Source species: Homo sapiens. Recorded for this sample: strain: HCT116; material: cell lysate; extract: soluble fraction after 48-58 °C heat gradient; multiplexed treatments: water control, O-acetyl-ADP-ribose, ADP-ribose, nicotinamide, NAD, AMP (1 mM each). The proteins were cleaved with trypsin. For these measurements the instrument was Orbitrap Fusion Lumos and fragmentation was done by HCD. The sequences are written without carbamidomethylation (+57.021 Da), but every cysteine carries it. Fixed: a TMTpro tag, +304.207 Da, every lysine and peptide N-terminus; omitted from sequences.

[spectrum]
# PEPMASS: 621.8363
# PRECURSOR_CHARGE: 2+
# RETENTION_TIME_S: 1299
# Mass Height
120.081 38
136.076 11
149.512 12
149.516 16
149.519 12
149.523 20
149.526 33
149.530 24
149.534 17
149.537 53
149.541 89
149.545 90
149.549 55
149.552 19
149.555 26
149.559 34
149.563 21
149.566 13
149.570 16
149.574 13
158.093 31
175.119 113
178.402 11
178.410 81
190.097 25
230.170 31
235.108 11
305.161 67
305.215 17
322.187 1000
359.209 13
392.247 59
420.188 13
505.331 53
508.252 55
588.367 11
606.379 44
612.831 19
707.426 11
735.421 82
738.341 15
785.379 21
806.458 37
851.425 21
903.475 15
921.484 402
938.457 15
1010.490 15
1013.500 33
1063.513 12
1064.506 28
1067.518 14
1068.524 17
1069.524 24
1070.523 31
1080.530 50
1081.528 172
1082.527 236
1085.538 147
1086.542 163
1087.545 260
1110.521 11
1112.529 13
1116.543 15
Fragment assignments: y1 +R at 175.119, y2 +F at 322.187, y4 +AD at 508.252, y6 +TE at 738.341, y7 +L at 851.425, b1 +S at 392.247, b2 +L at 505.331, b3 +T at 606.379, b4 +E at 735.421, b5 +A at 806.458, b6 +D at 921.484, y1-17 at 158.093, y2-17 at 305.161, y3-17 at 420.188, b3-18 at 588.367, b6-18 at 903.475, a4 at 707.426, precursor-18(2+) at 612.831, F immonium at 120.081, intact tag at 305.215
Proposed peptide: SLTEADFR [almost certain]
PTMs: only the fixed ones; Backbone bonds with an ion: 7 of 7; Taxon: Homo sapiens; Specificity: one end was not made by the enzyme